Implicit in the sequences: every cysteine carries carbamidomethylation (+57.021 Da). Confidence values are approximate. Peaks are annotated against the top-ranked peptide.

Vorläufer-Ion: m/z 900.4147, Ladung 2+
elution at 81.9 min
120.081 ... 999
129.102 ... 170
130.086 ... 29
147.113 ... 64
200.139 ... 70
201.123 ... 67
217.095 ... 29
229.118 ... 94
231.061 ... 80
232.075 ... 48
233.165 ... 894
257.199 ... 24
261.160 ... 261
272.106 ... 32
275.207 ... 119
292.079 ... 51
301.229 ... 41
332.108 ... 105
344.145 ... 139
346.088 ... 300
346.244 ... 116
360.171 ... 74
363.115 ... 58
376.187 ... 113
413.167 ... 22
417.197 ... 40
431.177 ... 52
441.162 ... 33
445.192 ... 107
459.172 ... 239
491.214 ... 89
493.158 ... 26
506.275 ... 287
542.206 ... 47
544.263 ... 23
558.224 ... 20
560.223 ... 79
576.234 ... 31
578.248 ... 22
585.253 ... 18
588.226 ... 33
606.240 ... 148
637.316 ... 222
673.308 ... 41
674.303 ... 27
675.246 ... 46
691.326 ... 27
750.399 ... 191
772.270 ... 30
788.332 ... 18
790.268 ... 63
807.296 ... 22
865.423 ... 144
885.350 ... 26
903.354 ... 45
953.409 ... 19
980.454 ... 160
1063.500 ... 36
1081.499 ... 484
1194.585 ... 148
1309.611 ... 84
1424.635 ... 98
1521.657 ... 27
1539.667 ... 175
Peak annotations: 147.113 is y1; 275.207 is y2; 346.244 is y3; 506.275 is y4; 637.316 is y5; 750.399 is y6; 865.423 is y7; 980.454 is y8; 1081.499 is y9; 1194.585 is y10; 1309.611 is y11; 1424.635 is y12; 1539.667 is y13; 261.160 is b2; 376.187 is b3; 491.214 is b4; 606.240 is b5; 129.102 is y1-18; 130.086 is y1-17; 257.199 is y2-18; 1063.500 is y9-18; 1521.657 is y13-18; 588.226 is b5-18; 233.165 is a2; 578.248 is a5; 200.139 is internal AK; 201.123 is internal LD-28; 229.118 is internal LD; 231.061 is internal DD; 232.075 is internal CA; 292.079 is internal MC; 332.108 is internal TDD; 344.145 is internal LDD; 346.088 is internal DDD; 360.171 is internal CAK; 363.115 is internal MCA; 445.192 is internal DDIT; 459.172 is internal LDDD; 120.081 is immonium F
Likeliest peptide: FLDDDITDDIMCAKK - 0.99
Molecular formula: C76H122N18O28S2
Mass error: +1.7 ppm
Share of listed intensity explained: 88%
Bond coverage: 13 of 14
Protein: Alpha-lactalbumin (LALBA, P00709)
Protein positions: 99-113
Taxon: Homo sapiens

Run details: Species of origin: Homo sapiens. The protease used was trypsin. The method of fragmentation was HCD.